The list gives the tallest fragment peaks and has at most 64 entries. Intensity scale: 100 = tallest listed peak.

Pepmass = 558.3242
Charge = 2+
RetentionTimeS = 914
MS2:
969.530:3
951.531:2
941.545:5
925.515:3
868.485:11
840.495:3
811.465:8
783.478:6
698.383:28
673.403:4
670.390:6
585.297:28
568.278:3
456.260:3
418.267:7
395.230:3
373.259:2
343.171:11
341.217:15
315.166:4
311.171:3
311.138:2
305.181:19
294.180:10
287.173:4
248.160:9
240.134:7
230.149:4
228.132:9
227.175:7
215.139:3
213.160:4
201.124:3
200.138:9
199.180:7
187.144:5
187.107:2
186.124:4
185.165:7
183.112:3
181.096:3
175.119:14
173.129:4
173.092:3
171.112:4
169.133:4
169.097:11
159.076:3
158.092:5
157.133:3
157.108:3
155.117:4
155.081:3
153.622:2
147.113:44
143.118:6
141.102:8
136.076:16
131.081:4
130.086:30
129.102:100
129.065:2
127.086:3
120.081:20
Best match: RADIEIIGTK
Match probability: 99%
Modifications: none; Mass error: -0.7 ppm; Explained intensity: 56%; Backbone bonds with an ion: 7 of 9; Neutral mass: 1114.634 Da; Order taken from the database: R1-D3
Peaks accounted for: 129.102 is y1-H2O | 130.086 is y1-NH3 | 147.113 is y1 | 230.149 is y2-H2O | 248.160 is y2 | 287.173 is y3-H2O | 305.181 is y3 | 343.171 is b3 | 418.267 is y4 | 456.260 is b4 | 585.297 is b5 | 670.390 is a6 | 698.383 is b6 | 811.465 is b7 | 840.495 is a8 | 868.485 is b8 | 941.545 is a9 | 951.531 is b9-H2O | 969.530 is b9

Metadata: An enrichment culture of polyphosphate accumulating organisms (dominated by Ca. Accumulibacter and Dechloromonas) was grown in an anaerobic-aerobic sequencing batch reactor simulating enhanced biological phosphate removal. The carbon source was switched to uniformly 13C-labelled acetate for 32 cycles (8 days), and biomass was sampled at the end of aerobic phases to follow 13C incorporation into extracellular polymeric substance proteins and estimate protein turnover. Experimental condition: organism: polyphosphate accumulating organism enrichment (Ca. Accumulibacter, Dechloromonas); material: extracellular polymeric substances of enrichment biomass; treatment: 13C-acetate labelling; medium: mineral medium with acetate and yeast extract; setting: anaerobic-aerobic sequencing batch reactor, end of aerobic phase; extract: alkaline EPS extraction (0.1 M NaOH, 80 °C). The proteins were cleaved with trypsin. Fragmentation was carried out by HCD, with Q Exactive as the instrument.